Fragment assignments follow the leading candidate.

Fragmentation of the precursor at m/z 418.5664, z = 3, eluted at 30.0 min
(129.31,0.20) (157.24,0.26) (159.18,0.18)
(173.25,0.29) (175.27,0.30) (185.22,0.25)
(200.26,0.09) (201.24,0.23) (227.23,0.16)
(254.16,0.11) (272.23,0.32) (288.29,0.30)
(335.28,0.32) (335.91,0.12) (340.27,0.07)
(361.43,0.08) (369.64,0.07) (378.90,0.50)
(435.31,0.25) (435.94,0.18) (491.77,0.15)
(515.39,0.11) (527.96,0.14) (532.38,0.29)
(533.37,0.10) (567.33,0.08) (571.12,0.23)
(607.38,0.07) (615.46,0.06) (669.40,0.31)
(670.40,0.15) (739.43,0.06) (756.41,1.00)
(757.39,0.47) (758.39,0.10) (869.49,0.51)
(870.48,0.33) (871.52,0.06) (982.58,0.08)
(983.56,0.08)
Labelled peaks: 175.27 = y1 +R, 288.29 = y2 +L, 532.38 = y4 +DE, 669.40 = y5 +H, 335.28 = y5(2+), 756.41 = y6 +S, 378.90 = y6(2+), 869.49 = y7 +L, 435.31 = y7(2+), 982.58 = y8 +L, 491.77 = y8(2+), 571.12 = y10(2+) +SA, 201.24 = b2 +LS, 272.23 = b3 +A, 157.24 = y1-H2O, 515.39 = y4-NH3, 739.43 = y6-NH3, 369.64 = y6-H2O(2+), 254.16 = b3-H2O, 173.25 = a2, 533.37 = y4 13C, 670.40 = y5 13C, 757.39 = y6 13C, 870.48 = y7 13C
Proposed peptide: LSALLSHDELR (prob. 99%)
Formula: C54H92N16O18
Theoretical neutral mass: 1252.6776 Da
Mass error: -0.1 ppm
Intensity explained: 78%
Bond coverage: 9 of 10
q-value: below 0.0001
Species: Mus musculus
Neutral mass: 1252.677 Da

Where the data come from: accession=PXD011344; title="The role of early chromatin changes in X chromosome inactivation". The biological material was derived from Mus musculus. Sample conditions: strain: TX1072 female embryonic stem cell line or derived clone; material: embryonic stem cell nuclear extract; extract: anti-FLAG immunoprecipitation, on-bead digest. The digest was prepared with trypsin. The measurements used Orbitrap Fusion as the mass spectrometer and HCD for fragmentation. Fragment m/z values are accurate only to about 0.5.